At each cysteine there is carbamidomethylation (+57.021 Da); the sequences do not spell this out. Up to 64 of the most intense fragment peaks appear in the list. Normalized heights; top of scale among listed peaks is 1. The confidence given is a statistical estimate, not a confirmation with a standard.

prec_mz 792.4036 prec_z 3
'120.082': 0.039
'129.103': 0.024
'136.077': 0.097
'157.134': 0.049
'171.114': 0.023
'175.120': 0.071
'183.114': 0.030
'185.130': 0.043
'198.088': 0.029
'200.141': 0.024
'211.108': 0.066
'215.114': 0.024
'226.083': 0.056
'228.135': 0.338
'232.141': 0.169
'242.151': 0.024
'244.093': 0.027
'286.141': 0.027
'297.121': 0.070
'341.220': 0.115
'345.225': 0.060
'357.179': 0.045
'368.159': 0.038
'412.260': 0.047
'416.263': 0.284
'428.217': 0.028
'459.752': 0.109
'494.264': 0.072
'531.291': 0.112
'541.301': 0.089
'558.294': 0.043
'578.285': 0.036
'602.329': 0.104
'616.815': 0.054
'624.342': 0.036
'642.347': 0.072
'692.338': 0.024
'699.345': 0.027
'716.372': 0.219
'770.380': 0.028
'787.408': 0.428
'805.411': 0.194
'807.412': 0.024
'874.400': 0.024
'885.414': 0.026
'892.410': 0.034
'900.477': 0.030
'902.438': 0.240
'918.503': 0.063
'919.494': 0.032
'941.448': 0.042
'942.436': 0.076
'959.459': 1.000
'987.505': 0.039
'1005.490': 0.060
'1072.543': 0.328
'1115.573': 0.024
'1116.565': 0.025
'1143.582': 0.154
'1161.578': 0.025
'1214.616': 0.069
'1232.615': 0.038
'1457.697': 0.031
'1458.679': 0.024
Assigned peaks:
- immonium Y, 136.077
- int. LA-CO, 157.134
- int. LG, 171.114
- y1, 175.120
- int. LA, 185.130
- a2, 200.141
- b2-NH3, 211.108
- y2-NH3, 215.114
- int. S(+27.99)Q-H2O, 226.083
- b2, 228.135
- y2, 232.141
- int. QL, 242.151
- int. S(+27.99)Q, 244.093
- int. LGD, 286.141
- b3, 341.220
- y3, 345.225
- int. LS(+27.99)Q, 357.179
- b4, 412.260
- y4, 416.263
- int. LS(+27.99)QA, 428.217
- y5, 531.291
- b5, 541.301
- y6, 602.329
- b6-H2O, 624.342
- b6, 642.347
- y7-NH3, 699.345
- y7, 716.372
- y8-NH3, 770.380
- y8, 787.408
- b7, 805.411
- y9-NH3, 885.414
- y9, 902.438
- b8, 918.503
- y10-H2O, 941.448
- y10-NH3, 942.436
- y10, 959.459
- y11, 1072.543
- y12, 1143.582
- b10, 1161.578
- y13, 1214.616
- b11, 1232.615
- y15, 1457.697
Best hit: VQLAETYLS(+27.99)QAALGDANADAIGR
Match confidence: 0.85
Alternatives: none of these, 0.15
Molecular formula: C101H163N29O37
Error: +5.3 ppm
Share of listed intensity explained: 85%
Bonds covered: 20 of 22
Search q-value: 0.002
Measured neutral mass: 2374.189 Da
Order not fixed by the main ion series: V1-Q2, S9-Q10

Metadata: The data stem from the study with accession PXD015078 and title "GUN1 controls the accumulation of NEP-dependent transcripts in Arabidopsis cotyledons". The origin of the sample is Arabidopsis thaliana. Sample details: strain: Col-0; genotype: wild type; material: seedlings (cotyledons); treatment: none (no lincomycin); time: 6 days after sowing; extract: soluble protein fraction. Digestion enzyme: trypsin. The peptides were measured on Q Exactive.